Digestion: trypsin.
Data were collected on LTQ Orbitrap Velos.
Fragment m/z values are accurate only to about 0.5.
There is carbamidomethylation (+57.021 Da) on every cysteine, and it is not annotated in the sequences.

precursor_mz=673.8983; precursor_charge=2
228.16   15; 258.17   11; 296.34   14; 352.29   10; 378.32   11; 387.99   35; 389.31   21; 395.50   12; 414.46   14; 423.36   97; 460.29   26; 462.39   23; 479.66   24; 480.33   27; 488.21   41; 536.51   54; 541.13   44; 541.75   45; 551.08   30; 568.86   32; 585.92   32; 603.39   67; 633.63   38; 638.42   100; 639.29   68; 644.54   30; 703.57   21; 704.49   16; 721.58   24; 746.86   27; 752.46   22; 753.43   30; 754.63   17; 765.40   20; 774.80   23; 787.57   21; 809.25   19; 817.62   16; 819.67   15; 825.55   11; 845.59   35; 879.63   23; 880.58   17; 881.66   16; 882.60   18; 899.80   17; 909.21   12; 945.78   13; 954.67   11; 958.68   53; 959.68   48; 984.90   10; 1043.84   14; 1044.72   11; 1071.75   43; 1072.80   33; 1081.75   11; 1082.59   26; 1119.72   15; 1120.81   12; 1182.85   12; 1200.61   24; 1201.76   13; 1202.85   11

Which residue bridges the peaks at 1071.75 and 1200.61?
Difference 128.86, in line with glutamate (E) (residue mass 129.04).

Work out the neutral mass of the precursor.
That works out to 1345.782 Da: (m/z − 1.00728) × 2.

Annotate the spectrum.
638.42: y11^2, 423.36: b8^2, 536.51: b10^2, 958.68: b9, 1071.75: b10, 845.59: b8, 387.99: b7^2, 1072.80: b10 13C, 644.54: y6, 1200.61: b11, 462.39: b4, 389.31: y3, 703.57: b6, 228.16: b2, 1119.72: y10, 1201.76: b11 13C, 1120.81: y10 13C, 1182.85: b11-18, 258.17: y2-18

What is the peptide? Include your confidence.
ARPHQLAALIEK - high

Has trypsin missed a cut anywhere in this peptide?
It has none.

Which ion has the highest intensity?
m/z 638.42: y11^2, the last 11 residues (RPHQLAALIEK), charge 2+.